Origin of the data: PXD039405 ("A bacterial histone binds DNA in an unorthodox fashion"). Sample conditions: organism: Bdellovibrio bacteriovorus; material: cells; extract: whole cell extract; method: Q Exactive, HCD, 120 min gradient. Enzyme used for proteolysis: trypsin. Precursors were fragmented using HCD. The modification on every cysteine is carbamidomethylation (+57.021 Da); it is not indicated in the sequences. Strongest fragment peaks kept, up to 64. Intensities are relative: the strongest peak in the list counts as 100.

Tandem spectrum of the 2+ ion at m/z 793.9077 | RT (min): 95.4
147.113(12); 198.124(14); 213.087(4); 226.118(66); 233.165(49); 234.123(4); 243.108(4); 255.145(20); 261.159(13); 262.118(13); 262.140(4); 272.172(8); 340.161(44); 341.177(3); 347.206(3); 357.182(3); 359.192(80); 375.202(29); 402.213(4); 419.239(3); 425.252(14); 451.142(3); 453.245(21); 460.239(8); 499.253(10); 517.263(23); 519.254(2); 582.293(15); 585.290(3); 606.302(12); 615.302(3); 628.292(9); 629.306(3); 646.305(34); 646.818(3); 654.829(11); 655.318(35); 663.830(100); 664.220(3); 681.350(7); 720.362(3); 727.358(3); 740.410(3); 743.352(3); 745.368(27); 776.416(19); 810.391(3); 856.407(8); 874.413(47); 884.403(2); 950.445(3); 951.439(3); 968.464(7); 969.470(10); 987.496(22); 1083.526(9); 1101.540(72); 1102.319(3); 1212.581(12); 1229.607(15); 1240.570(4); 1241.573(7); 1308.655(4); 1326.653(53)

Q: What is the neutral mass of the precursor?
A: Using (m/z − 1.00728) × 2, the mass is 1585.801 Da.

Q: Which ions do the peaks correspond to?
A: 147.113 is y_1, 198.124 is internal-PQ-CO, 213.087 is internal-PD, 226.118 is internal-PQ, 233.165 is a_2, 243.108 is internal-QN, 261.159 is b_2, 262.140 is y_2, 340.161 is internal-PQN, 341.177 is y_3-H2O, 359.192 is y_3, 453.245 is internal-LPQN, 460.239 is y_4, 499.253 is y_5-H2O, 517.263 is y_5, 606.302 is y_11-H2O++, 615.302 is y_11++, 628.292 is y_6-H2O, 646.305 is y_6, 654.829 is y_12-H2O++, 655.318 is y_12-NH3++, 663.830 is y_12++, 727.358 is y_7-H2O, 745.368 is y_7, 856.407 is y_8-H2O, 874.413 is y_8, 987.496 is y_9, 1083.526 is y_10-H2O, 1101.540 is y_10, 1212.581 is y_11-NH3, 1229.607 is y_11, 1308.655 is b_12-NH3, 1326.653 is y_12

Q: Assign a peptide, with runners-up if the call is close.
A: FLPQNIEVEGTPDK (very strong)

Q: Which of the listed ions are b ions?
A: b2.